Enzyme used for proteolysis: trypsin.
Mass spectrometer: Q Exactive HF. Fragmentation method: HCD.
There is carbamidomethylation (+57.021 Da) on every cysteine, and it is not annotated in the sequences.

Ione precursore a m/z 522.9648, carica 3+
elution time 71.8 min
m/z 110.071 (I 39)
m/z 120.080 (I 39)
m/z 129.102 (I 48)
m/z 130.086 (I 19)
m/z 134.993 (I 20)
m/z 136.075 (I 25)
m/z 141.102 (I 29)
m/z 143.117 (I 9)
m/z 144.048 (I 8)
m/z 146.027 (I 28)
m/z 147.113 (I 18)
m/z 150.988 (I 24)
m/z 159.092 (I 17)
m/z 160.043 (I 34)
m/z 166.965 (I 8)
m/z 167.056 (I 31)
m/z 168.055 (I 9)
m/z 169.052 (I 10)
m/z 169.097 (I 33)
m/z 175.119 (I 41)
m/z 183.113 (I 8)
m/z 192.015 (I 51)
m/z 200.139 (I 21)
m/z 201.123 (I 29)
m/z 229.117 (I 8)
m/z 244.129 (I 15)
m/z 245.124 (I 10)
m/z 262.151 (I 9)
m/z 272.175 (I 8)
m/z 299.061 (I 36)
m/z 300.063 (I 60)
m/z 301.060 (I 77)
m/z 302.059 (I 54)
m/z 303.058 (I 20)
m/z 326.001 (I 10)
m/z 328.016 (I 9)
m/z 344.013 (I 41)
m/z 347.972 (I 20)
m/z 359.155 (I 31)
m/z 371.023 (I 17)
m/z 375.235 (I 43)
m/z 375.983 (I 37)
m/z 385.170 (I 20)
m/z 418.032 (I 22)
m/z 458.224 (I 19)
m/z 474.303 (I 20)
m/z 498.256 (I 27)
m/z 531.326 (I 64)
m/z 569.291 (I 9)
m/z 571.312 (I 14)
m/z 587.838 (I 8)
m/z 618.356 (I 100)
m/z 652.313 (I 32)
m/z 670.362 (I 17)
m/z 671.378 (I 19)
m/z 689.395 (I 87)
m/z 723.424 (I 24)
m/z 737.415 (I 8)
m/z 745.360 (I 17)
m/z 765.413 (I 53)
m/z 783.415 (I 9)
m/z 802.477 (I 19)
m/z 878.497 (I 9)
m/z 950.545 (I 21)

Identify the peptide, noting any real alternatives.
* APVPASELLASGVLSR (99%)

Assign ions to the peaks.
a2+: 141.102
b2+: 169.097
y1+: 175.119
SGV internal: 244.129
y2-NH3+: 245.124
y2+: 262.151
y3+: 375.235
PASE internal: 385.170
y4+: 474.303
PASEL internal: 498.256
y5+: 531.326
y6+: 618.356
y7-H2O+: 671.378
y7+: 689.395
a8+: 737.415
b8+: 765.413
y8+: 802.477
b9+: 878.497